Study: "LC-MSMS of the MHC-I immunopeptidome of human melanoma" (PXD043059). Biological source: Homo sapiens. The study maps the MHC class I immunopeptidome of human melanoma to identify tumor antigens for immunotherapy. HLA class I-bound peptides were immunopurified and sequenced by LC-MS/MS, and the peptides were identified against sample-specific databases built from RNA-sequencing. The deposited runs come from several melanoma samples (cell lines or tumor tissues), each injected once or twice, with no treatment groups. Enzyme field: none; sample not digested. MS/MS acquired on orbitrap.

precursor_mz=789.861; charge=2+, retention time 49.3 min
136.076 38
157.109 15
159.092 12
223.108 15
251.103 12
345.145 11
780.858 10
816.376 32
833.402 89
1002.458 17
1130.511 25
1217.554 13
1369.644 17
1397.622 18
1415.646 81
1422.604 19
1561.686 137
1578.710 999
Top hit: RQYNRDWQSYY
Assignment confidence: high
Modifications: none; Elemental formula: C71H95N21O21; Matched intensity: 83%; Bonds covered: 4 of 10; Species: Homo sapiens; Residues whose order the peaks leave open: Q2-D6, W7-S9
Fragment annotation:
345.145  y2
1422.604  y10
833.402  b6
1397.622  b10
816.376  b6-NH3
1002.458  b7-NH3
1130.511  b8-NH3
1217.554  b9-NH3
1369.644  a10
780.858  parent-H2O++
1578.710  parent
136.076  Imm-Y
159.092  Imm-W